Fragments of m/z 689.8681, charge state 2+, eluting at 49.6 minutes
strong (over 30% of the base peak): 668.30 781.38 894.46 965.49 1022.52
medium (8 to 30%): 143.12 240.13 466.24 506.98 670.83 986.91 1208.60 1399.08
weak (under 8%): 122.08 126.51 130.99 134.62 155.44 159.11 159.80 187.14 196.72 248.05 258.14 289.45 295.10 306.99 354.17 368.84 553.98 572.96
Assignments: 143.12 = a2; 240.13 = b3-H2O; 258.14 = b3; 466.24 = y3; 668.30 = y5; 781.38 = y6; 894.46 = y7; 965.49 = y8; 1022.52 = y9
Sequence: GISVGAILSDYQR, secure
Precursor error: -2.6 ppm
Matched intensity: 69%
Precursor neutral mass: 1377.722 Da
Order taken from the database: G1-S3, S9-D10, Y11-R13

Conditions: Sample from Homo sapiens. How were the ions fragmented? By HCD.